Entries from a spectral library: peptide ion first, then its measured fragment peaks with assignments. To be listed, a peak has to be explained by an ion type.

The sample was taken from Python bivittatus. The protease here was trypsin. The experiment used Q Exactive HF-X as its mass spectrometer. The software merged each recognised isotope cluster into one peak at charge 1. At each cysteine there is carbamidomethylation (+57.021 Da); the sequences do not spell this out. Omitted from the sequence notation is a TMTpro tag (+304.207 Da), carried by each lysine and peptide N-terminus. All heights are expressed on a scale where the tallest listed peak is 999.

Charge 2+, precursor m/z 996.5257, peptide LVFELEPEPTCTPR
120.081	40	immonium F
175.119	94	y1+
255.145	98	y2-NH3+
272.172	157	y2+
305.214	314	whole tag
390.304	337	a1+
418.299	999	b1+
460.186	46	internal PTCT
489.372	79	a2+
517.367	594	b2+
636.441	41	a3+
664.436	218	b3+
714.322	71	y6-NH3+
731.350	646	y6+
765.484	61	a4+
793.478	387	b4+
878.565	39	a5+
906.562	267	b5+
940.418	76	y8-NH3+
957.446	473	y8+
1007.609	44	a6+
1035.605	535	b6+
1068.475	46	y9-H2O+
1086.489	216	y9+
1199.573	365	y10+
1261.698	145	b8+
1328.615	243	y11+
Chance of being right: 0.99

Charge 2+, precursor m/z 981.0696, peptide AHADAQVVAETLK
110.072	12	immonium H
209.103	16	internal HA
305.214	70	whole tag
348.256	44	a1+
376.251	200	b1+
451.320	247	y1+
485.315	47	a2+
513.310	155	b2+
556.352	22	a3+
564.404	94	y2+
584.348	91	b3+
665.451	134	y3+
699.374	243	b4+
770.411	94	b5+
776.483	19	y4-H2O+
794.494	87	y4+
865.532	189	y5+
870.474	26	a6+
898.470	244	b6+
964.599	150	y6+
969.544	41	a7+
997.538	231	b7+
1063.668	75	y7+
1068.612	18	a8+
1096.606	203	b8+
1167.644	81	b9+
1174.699	14	y8-NH3+
1191.726	40	y8+
1262.763	102	y9+
1296.686	97	b10+
1377.791	55	y10+
1379.722	52	b11-H2O+
1397.733	39	b11+
1448.828	54	y11+
1492.807	33	b12-H2O+
1510.818	37	b12+
1585.886	102	y12+
1961.129	999	precursor+
Chance of being right: 0.99

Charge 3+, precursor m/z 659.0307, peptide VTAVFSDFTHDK
110.072	712	immonium H
120.081	957	immonium F
173.092	33	internal TA
217.097	39	internal FS-H2O
235.108	44	internal FS
239.114	88	internal TH
253.093	112	internal HD
272.160	36	internal TAV
305.214	189	whole tag
332.124	89	internal FSD-H2O
350.135	87	internal FSD
354.141	38	internal THD
376.288	105	a1+
404.283	355	b1+
451.320	573	y1+
487.322	36	b2-H2O+
505.331	178	b2+
548.373	64	a3+
558.357	59	b3-H2O+
566.347	763	y2+
576.368	616	b3+
647.442	69	a4+
675.436	954	b4+
703.406	999	y3+
804.454	319	y4+
822.505	231	b5+
909.538	84	b6+
951.523	150	y5+
1006.551	42	b7-H2O+
1024.564	501	b7+
1066.547	75	y6+
1143.636	42	a8+
1153.581	151	y7+
1171.632	90	b8+
1254.672	56	b9-H2O+
1272.680	79	b9+
1300.650	170	y8+
1399.712	36	y9+
1524.764	62	b11+
1571.795	34	y11+
Chance of being right: 0.99

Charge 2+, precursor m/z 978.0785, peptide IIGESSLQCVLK
305.214	217	whole tag
390.303	157	a1+
418.299	479	b1+
451.320	479	y1+
531.383	218	b2+
564.404	224	y2+
588.404	54	b3+
663.472	102	y3+
689.453	32	a4+
717.446	137	b4+
804.481	81	b5+
823.504	141	y4+
873.499	38	b6-H2O+
891.512	109	b6+
934.532	34	y5-NH3+
951.563	84	y5+
969.565	40	precursor-NH3++
986.584	45	b7-H2O+
1004.593	65	b7+
1064.642	51	y6+
1132.654	124	b8+
1151.679	51	y7+
1238.709	68	y8+
1292.686	80	b9+
1367.748	32	y9+
1391.751	109	b10+
1424.774	135	y10+
1504.839	125	b11+
1537.866	134	y11+
1955.152	999	precursor+
Chance of being right: 0.99

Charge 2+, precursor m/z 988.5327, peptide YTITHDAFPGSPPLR
110.072	92	immonium H
175.119	352	y1+
305.214	331	whole tag
440.283	352	a1+
465.282	372	y4-NH3+
468.278	761	b1+
482.308	605	y4+
541.332	69	a2+
551.313	109	b2-H2O+
569.325	650	b2+
654.414	133	a3+
664.399	145	b3-H2O+
682.409	494	b3+
706.387	183	y7-NH3+
723.414	928	y7+
765.447	68	b4-H2O+
783.457	412	b4+
870.483	292	y8+
892.522	73	a5+
920.515	135	b5+
941.520	999	y9+
1035.543	934	b6+
1039.525	90	y10-NH3+
1056.547	560	y10+
1106.579	443	b7+
1193.606	665	y11+
1225.655	220	a8+
1253.649	679	b8+
1476.746	145	b11-H2O+
Chance of being right: 0.99